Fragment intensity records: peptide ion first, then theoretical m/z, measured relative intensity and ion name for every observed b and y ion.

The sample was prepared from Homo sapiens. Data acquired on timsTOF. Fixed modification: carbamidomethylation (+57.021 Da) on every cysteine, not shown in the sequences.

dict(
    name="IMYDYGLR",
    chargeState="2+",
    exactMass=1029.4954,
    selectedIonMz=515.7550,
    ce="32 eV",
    moz=[288.203, 786.378, 345.224, 508.288, 175.119, 917.419, 743.307, 623.315],
    ab=[1.00, 0.99, 0.77, 0.69, 0.65, 0.51, 0.48, 0.43],
    assignment=["y2", "y6", "y3", "y4", "y1", "y7", "b6", "y5"]
)

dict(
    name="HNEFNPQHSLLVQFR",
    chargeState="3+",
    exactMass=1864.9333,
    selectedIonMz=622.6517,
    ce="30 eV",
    moz=[546.236, 549.314, 669.867, 434.191, 807.923, 502.720, 612.846, 659.320, 602.778, 321.635, 500.290, 999.573, 867.374, 775.482, 864.944, 528.220, 642.263, 662.398, 862.515, 252.109],
    ab=[1.00, 0.49, 0.47, 0.45, 0.45, 0.42, 0.42, 0.41, 0.38, 0.37, 0.33, 0.33, 0.32, 0.31, 0.26, 0.22, 0.19, 0.18, 0.17, 0.04],
    assignment=["b9 2+", "y4", "y11 2+", "b7 2+", "y13 2+", "b8 2+", "y10 2+", "b11 2+", "b10 2+", "b5 2+", "y8 2+", "y8", "b7", "y6", "y14 2+", "b4", "b5", "y5", "y7", "b2"]
)

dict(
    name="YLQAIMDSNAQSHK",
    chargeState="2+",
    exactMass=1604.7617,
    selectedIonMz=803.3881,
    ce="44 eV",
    moz=[886.401, 684.342, 405.213, 1017.442, 476.250, 771.374, 277.155, 589.334, 1201.563, 371.204, 499.262, 570.299, 1130.526, 720.375],
    ab=[1.00, 0.86, 0.68, 0.67, 0.62, 0.44, 0.39, 0.35, 0.34, 0.31, 0.25, 0.15, 0.14, 0.06],
    assignment=["y8", "y6", "b3", "y9", "b4", "y7", "b2", "b5", "y11", "y3", "y4", "y5", "y10", "b6"]
)

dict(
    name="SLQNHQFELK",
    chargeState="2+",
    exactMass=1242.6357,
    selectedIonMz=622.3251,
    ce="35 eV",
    moz=[443.225, 389.239, 708.342, 580.284, 855.411, 536.308, 1043.527, 984.453, 329.182, 915.468],
    ab=[1.00, 0.96, 0.95, 0.92, 0.76, 0.63, 0.61, 0.51, 0.29, 0.11],
    assignment=["b4", "y3", "b6", "b5", "b7", "y4", "y8", "b8", "b3", "y7"]
)